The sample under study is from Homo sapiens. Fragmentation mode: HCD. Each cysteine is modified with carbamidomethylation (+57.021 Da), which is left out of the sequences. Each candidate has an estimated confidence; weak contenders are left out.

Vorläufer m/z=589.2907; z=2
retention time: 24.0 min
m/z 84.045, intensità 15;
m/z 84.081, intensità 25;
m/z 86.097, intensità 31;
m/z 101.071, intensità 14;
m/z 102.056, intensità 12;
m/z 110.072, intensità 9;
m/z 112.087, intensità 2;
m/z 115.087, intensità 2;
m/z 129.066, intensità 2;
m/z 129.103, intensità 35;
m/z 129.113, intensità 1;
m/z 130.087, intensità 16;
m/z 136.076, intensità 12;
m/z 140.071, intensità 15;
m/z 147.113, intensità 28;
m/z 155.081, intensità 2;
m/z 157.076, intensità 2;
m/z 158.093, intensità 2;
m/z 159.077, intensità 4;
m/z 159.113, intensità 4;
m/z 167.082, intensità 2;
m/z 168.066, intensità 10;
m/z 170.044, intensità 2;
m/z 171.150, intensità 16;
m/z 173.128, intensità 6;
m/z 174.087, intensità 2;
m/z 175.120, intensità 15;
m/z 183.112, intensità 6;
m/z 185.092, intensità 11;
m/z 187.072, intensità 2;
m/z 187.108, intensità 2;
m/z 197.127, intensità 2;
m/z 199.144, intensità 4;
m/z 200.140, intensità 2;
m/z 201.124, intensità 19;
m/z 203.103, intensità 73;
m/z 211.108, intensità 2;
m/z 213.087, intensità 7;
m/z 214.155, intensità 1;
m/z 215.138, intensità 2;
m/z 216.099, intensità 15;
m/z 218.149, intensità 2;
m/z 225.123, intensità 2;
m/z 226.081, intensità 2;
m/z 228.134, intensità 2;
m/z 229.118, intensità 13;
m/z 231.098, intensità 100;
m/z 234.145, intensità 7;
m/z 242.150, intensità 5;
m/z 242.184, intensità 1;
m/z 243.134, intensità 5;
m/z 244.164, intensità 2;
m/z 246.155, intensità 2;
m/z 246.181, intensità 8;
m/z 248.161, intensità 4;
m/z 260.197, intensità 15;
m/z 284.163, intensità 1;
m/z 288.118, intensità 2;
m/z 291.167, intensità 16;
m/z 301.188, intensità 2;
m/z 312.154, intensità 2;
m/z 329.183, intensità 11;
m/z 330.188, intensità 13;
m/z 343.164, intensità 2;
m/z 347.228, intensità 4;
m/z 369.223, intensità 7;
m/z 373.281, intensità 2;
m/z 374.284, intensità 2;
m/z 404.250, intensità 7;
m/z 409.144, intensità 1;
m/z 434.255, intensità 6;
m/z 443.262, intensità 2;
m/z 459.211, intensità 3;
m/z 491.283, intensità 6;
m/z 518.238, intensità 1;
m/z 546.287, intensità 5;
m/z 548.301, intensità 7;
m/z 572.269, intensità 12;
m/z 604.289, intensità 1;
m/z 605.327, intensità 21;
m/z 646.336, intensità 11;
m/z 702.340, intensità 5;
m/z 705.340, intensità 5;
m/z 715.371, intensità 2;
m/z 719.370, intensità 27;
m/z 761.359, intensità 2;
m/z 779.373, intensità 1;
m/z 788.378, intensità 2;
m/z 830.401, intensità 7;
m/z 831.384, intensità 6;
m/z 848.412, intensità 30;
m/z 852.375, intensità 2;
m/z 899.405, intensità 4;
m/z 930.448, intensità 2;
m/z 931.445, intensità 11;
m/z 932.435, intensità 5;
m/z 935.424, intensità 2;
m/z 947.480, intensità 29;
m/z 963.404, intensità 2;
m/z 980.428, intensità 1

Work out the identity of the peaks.
y(1) +K 147.113 | y(2) +S 234.145 | y(3) +G 291.167 | y(4) +L 404.250 | y(5) +S 491.283 | y(6) +G 548.301 | y(7) +G 605.327 | y(8) +N 719.370 | y(9) +E 848.412 | y(10) +V 947.480 | b(2) +TE 231.098 | b(4) +VE 459.211 | y(1)-H2O 129.103 | y(1)-NH3 130.087 | y(8)-NH3 702.340 | y(9)-H2O 830.401 | y(9)-NH3 831.384 | y(10)-NH3 930.448 | b(2)-H2O 213.087 | b(3)-H2O 312.154 | a(2) 203.103 | int. SL-CO 173.128 | int. SL-H2O 183.112 | int. SL 201.124 | int. EV-H2O 211.108 | int. EV 229.118 | int. VEN 343.164 | immonium E-H2O 84.045 | immonium K-NH3 84.081 | immonium L/I 86.097 | immonium E 102.056

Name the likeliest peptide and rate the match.
TEVENGGSLGSK (confidence 99%)

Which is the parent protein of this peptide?
Pyruvate kinase PKM (PKM, P14618), residues 195 to 206.

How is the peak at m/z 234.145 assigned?
The ion y(2) gives the peak at m/z 234.145; it corresponds to the last 2 residues (SK), charge 1+.